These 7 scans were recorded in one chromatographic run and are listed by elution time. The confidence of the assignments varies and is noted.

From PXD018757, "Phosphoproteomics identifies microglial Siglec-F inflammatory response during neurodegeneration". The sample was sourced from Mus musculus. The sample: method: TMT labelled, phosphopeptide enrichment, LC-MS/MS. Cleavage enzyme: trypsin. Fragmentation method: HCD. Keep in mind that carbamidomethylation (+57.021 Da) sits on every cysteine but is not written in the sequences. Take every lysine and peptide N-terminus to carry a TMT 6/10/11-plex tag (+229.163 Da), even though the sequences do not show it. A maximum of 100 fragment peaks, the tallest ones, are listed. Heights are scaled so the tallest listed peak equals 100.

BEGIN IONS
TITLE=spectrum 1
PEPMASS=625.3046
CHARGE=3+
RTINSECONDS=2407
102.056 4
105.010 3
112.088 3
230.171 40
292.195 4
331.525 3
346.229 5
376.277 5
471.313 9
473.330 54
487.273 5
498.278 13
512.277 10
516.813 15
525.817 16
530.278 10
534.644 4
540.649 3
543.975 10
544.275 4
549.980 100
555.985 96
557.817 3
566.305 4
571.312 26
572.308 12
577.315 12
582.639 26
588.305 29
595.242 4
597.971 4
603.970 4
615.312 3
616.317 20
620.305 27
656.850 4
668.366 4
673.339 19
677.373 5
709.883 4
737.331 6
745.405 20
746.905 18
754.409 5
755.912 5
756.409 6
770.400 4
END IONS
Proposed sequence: M[+15.9949]SSEGPPRM[+15.9949]S[+79.9663]PK, probability 90%
Elemental formula: C69[13C]8H131N18[15N]2O27PS2 | Explained intensity: 25% | Backbone bonds with an ion: 4 of 11 | Measured neutral mass: 1872.892 Da | Residues whose order the peaks leave open: M1-G5, P6-R8, M9-S10
Fragment matches: 102.056 immonium E; 112.088 immonium R-NH3; 230.171 tag ion; 376.277 y1+; 473.330 y2+; 487.273 b3-CH4SO+; 544.275 b8++; 603.970 prec-CH4SO+++; 616.317 b4-CH4SO+; 656.850 y10-H3PO4++; 673.339 b5-CH4SO+; 737.331 b5+

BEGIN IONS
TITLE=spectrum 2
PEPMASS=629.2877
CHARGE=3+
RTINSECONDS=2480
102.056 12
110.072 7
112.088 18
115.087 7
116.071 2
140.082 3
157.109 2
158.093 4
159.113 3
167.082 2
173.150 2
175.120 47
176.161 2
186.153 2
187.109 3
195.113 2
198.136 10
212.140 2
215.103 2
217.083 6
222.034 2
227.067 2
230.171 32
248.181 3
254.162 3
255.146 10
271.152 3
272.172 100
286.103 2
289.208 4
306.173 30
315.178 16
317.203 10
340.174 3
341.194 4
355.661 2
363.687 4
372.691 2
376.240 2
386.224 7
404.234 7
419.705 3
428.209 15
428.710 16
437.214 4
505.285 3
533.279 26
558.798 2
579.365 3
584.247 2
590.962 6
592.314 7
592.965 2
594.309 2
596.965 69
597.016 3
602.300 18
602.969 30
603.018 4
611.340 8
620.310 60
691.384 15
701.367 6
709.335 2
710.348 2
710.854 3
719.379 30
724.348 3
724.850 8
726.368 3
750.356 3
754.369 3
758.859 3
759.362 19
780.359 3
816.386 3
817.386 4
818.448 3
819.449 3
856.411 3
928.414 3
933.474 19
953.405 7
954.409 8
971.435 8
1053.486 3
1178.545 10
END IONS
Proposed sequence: SSESVVDEDGGRS[+79.9663]PR, probability 99%
Elemental formula: C69[13C]4H122N22[15N]O33P | Explained intensity: 65% | Backbone bonds with an ion: 10 of 14 | Measured neutral mass: 1884.841 Da | Residues whose order the peaks leave open: E8-R12
Fragment matches: 102.056 immonium E; 112.088 immonium R-NH3; 157.109 y1-H2O+; 158.093 y1-NH3+; 159.113 internal SV-CO; 175.120 y1+; 187.109 internal SV; 215.103 internal VD; 217.083 internal SE; 230.171 tag ion; 254.162 y2-H2O+; 255.146 y2-NH3+; 271.152 internal GGR; 272.172 y2+; 289.208 a1+; 306.173 y6-H3PO4++; 317.203 b1+; 341.194 y3-H3PO4+; 363.687 y7-H3PO4++; 376.240 a2+; 386.224 b2-H2O+; 404.234 b2+; 428.209 y8-H3PO4++; 428.710 y8-H3PO4++ iso1; 505.285 a3+; 533.279 b3+; 584.247 y10++; 592.314 a4+; 602.300 b4-H2O+; 611.340 y6-H3PO4+; 620.310 b4+; 691.384 a5+; 701.367 b5-H2O+; 719.379 b5+; 724.348 b12++; 726.368 y7-H3PO4+; 758.859 b13-H3PO4++; 818.448 b6+; 933.474 b7+

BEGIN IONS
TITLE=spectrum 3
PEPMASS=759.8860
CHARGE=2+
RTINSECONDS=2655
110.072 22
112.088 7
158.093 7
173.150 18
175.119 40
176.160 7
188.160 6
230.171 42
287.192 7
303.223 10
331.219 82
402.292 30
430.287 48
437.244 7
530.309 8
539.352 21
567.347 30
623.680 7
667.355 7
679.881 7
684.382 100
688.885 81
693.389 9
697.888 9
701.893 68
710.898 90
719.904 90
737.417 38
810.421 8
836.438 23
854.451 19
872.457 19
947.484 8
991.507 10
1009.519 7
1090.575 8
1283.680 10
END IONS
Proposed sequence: TVHTS[+79.9663]PGGGLGAR, probability 95%
Elemental formula: C58[13C]4H105N19[15N]O22P | Explained intensity: 61% | Backbone bonds with an ion: 6 of 12 | Measured neutral mass: 1517.757 Da | Residues whose order the peaks leave open: T4-S5, P6-G7, G8-A12
Fragment matches: 110.072 immonium H; 112.088 immonium R-NH3; 158.093 y1-NH3+; 175.119 y1+; 230.171 tag ion; 303.223 a1+; 331.219 b1+; 402.292 a2+; 430.287 b2+; 530.309 y6+; 539.352 a3+; 567.347 b3+; 667.355 y8-NH3+; 684.382 y8+; 710.898 prec-H3PO4++; 737.417 b5-H3PO4+; 854.451 y10-H3PO4+; 991.507 y11-H3PO4+; 1090.575 y12-H3PO4+

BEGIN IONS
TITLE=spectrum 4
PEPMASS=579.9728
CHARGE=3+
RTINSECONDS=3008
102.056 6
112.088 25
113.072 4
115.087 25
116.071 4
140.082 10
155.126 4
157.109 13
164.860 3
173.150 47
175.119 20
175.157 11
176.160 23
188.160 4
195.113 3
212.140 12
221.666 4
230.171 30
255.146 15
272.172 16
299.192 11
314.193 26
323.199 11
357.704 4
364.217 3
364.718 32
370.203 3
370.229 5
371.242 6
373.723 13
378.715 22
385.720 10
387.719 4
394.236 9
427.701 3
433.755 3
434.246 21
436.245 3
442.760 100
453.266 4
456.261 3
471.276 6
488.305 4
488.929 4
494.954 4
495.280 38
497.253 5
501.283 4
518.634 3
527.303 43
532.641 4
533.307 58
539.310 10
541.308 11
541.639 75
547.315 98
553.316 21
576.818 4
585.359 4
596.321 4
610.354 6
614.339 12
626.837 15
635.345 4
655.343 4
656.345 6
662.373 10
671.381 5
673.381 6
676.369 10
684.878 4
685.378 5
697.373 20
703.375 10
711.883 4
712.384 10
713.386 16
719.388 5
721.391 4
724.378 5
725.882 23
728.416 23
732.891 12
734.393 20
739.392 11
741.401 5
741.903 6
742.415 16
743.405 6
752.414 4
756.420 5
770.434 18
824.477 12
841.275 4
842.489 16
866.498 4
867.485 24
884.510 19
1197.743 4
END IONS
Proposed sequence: S[+79.9663]ATREPPYRVPR, probability 75%; or SAT[+79.9663]REPPYRVPR, probability 20%
The peaks do not settle the modification site.
Measured neutral mass: 1736.897 Da
Fragment matches (best match): 102.056 immonium E; 112.088 immonium R-NH3; 157.109 y1-H2O+; 175.119 y1+; 230.171 tag ion; 255.146 y2-NH3+; 272.172 y2+; 314.193 b4-H3PO4++; 370.229 b2-H3PO4+; 371.242 y3+; 378.715 b5-H3PO4++; 385.720 y6-NH3++; 394.236 y6++; 427.701 b5++; 434.246 y7-NH3++; 442.760 y7++; 471.276 b3-H3PO4+; 547.315 prec-H3PO4+++; 576.818 y9-NH3++; 635.345 b9-H3PO4++; 662.373 y11-H2O++; 671.381 y11++; 673.381 y5-NH3+; 684.878 b10-H3PO4++; 685.378 b10-H3PO4++ iso1; 756.420 b5-H3PO4+; 770.434 y6-NH3+; 867.485 y7-NH3+; 884.510 y7+

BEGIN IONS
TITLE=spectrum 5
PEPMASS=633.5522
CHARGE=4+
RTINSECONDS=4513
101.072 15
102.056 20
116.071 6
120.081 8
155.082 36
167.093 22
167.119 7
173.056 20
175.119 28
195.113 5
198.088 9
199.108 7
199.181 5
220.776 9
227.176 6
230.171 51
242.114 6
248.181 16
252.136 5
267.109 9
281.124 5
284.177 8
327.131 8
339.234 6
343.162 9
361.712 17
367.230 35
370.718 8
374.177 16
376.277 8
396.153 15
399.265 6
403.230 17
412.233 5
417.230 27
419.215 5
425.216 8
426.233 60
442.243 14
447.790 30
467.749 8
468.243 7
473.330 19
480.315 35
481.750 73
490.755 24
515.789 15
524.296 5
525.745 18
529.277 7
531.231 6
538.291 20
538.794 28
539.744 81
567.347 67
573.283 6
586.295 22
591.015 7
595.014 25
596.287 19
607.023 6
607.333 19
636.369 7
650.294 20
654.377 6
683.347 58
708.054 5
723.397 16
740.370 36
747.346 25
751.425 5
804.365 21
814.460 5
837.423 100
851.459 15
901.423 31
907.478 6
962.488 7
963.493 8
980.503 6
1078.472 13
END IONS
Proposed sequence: HISSS[+79.9663]QELLGDGPPGPGSPM[+15.9949]SR, probability 90%; or HISS[+79.9663]SQELLGDGPPGPGSPM[+15.9949]SR, probability 5%
The peaks do not settle the modification site.
Elemental formula: C100[13C]4H169N29[15N]O39PS | Explained intensity: 60% | Backbone bonds with an ion: 11 of 21 | Measured neutral mass: 2530.180 Da | Residues whose order the peaks leave open: S5-E7, L9-P13, G17-S21
Fragment matches (best match): 101.072 immonium Q; 102.056 immonium E; 175.119 y1+; 230.171 tag ion; 242.114 internal PGS; 252.136 internal GPP; 284.177 b3++; 327.131 internal GDGP; 339.234 a1+; 343.162 internal LGDG; 367.230 b1+; 374.177 y7++; 426.233 b6-H3PO4++; 442.243 y4-CH4SO+; 480.315 b2+; 490.755 b7-H3PO4++; 529.277 y5-CH4SO+; 531.231 b7-NH3++; 539.744 b7++; 567.347 b3+; 586.295 y6-CH4SO+; 596.287 b8++; 636.369 b4-H2O+; 650.294 y6+; 654.377 b4+; 683.347 y7-CH4SO+; 723.397 b5-H3PO4+; 740.370 y8-CH4SO+; 747.346 y7+; 804.365 y8+; 837.423 y9-CH4SO+; 851.459 b6-H3PO4+; 901.423 y9+; 980.503 b7-H3PO4+; 1078.472 b7+

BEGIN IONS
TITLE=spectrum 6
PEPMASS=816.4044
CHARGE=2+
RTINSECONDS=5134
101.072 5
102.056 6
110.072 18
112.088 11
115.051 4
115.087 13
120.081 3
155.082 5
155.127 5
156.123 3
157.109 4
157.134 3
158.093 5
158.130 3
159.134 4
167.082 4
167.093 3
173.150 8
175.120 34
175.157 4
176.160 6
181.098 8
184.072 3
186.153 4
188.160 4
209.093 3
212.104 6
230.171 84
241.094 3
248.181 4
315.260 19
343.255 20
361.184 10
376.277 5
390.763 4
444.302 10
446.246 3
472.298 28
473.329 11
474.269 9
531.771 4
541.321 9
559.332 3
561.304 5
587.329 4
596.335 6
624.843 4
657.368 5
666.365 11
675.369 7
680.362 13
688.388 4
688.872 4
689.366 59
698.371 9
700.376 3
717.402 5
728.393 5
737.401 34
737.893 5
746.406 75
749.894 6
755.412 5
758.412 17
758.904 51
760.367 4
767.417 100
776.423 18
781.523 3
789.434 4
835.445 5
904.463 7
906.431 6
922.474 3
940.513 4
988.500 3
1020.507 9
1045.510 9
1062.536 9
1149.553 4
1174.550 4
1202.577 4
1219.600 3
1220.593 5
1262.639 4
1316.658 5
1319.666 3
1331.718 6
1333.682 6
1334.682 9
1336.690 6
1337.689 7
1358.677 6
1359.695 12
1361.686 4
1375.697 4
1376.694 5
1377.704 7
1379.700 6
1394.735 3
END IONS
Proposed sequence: LESFES[+79.9663]LRGER, probability 65%; or LES[+79.9663]FESLRGER, probability 35%
The peaks do not settle the modification site.
Measured neutral mass: 1630.794 Da
Fragment matches (best match): 102.056 immonium E; 112.088 immonium R-NH3; 120.081 immonium F; 157.109 y1-H2O+; 158.093 y1-NH3+; 175.120 y1+; 230.171 tag ion; 315.260 a1+; 343.255 b1+; 361.184 y3+; 444.302 a2+; 472.298 b2+; 531.771 y9-H3PO4++; 541.321 b3-H2O+; 559.332 b3+; 587.329 b8-H3PO4++; 680.362 b10-H3PO4++; 688.388 b4-H2O+; 767.417 prec-H3PO4++; 835.445 b5+; 904.463 b6-H3PO4+; 1062.536 y9-H3PO4+

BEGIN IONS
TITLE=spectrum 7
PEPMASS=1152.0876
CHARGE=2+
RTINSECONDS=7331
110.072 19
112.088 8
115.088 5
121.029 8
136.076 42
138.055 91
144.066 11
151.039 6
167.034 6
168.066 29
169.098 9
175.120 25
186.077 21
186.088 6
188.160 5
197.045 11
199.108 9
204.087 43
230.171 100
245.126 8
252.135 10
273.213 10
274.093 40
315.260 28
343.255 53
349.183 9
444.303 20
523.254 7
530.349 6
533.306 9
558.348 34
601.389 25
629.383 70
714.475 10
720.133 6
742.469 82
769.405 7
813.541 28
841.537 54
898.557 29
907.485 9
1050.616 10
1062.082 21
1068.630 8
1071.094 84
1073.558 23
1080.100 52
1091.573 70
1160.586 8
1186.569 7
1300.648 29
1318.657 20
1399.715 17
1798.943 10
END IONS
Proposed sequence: LTNALVGM[+15.9949]S[+79.9663]PSSSLSALSSR, probability 98%
Elemental formula: C90[13C]4H165N25[15N]O36PS | Explained intensity: 52% | Backbone bonds with an ion: 12 of 19 | Measured neutral mass: 2302.161 Da | Residues whose order the peaks leave open: M8-S9, P10-S11, S12-S15, A16-L17
Fragment matches: 112.088 immonium R-NH3; 175.120 y1+; 230.171 tag ion; 245.126 y2-NH3+; 315.260 a1+; 343.255 b1+; 349.183 y3+; 444.303 b2+; 530.349 a3+; 533.306 y5+; 558.348 b3+; 601.389 a4+; 629.383 b4+; 714.475 a5+; 742.469 b5+; 813.541 a6+; 841.537 b6+; 898.557 b7+; 907.485 y9+; 1073.558 y11-H2O+; 1091.573 y11+; 1160.586 y12-H3PO4+